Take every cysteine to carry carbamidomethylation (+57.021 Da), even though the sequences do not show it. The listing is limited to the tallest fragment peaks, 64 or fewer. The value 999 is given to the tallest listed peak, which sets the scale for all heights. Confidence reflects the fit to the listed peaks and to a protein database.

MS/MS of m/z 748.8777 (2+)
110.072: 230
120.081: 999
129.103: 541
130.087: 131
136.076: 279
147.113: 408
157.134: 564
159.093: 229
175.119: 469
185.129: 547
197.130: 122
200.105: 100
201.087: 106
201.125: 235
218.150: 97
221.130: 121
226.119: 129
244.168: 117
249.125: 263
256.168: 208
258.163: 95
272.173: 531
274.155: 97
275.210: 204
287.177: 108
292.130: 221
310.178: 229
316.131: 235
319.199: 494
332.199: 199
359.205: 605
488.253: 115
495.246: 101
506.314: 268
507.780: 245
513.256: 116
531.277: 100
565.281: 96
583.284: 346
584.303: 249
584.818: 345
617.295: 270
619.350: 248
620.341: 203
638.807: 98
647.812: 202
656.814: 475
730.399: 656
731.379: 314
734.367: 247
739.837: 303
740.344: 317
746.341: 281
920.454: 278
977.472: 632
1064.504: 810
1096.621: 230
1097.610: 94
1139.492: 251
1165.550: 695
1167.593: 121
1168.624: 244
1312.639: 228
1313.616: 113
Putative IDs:
* ALFTSGWN[Deamidated]NTEKK (very likely)
Mods: deamidation on N8 | Molecular formula: C67H101N17O22 | Calculated monoisotopic mass: 1495.7307 Da | Explained intensity: 46% | Backbone bonds with an ion: 9 of 12 | Protein: Kelch-like protein 10 (KLHL10, Q6JEL2) | Protein positions: 66-78 | Protein's organism: Homo sapiens | Stretches of unproven order: A1-L2, N9-E11
Labelled peaks:
110.072: 230 n/a
120.081: 999 Imm-F
129.103: 541 y1-H2O
130.087: 131 y1-NH3
136.076: 279 n/a
147.113: 408 y1
157.134: 564 a2
159.093: 229 Imm-W
175.119: 469 n/a
185.129: 547 b2
197.130: 122 n/a
200.105: 100 n/a
201.087: 106 n/a
201.125: 235 n/a
218.150: 97 n/a
221.130: 121 int(FT-CO)
226.119: 129 n/a
244.168: 117 n/a
249.125: 263 int(FT)
256.168: 208 n/a
258.163: 95 n/a
272.173: 531 n/a
274.155: 97 n/a
275.210: 204 y2
287.177: 108 n/a
292.130: 221 n/a
310.178: 229 n/a
316.131: 235 n/a
319.199: 494 n/a
332.199: 199 b3
359.205: 605 n/a
488.253: 115 n/a
495.246: 101 n/a
506.314: 268 n/a
507.780: 245 n/a
513.256: 116 n/a
531.277: 100 n/a
565.281: 96 n/a
583.284: 346 y10^2
584.303: 249 n/a
584.818: 345 n/a
617.295: 270 n/a
619.350: 248 y5
620.341: 203 n/a
638.807: 98 n/a
647.812: 202 y11-H2O^2
656.814: 475 y11^2
730.399: 656 n/a
731.379: 314 n/a
734.367: 247 y6
739.837: 303 n/a
740.344: 317 n/a
746.341: 281 n/a
920.454: 278 y7
977.472: 632 y8
1064.504: 810 y9
1096.621: 230 n/a
1097.610: 94 n/a
1139.492: 251 n/a
1165.550: 695 y10
1167.593: 121 n/a
1168.624: 244 n/a
1312.639: 228 y11
1313.616: 113 n/a

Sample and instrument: Taxonomy: Homo sapiens. The digest was prepared with trypsin. Fragmentation was done with HCD.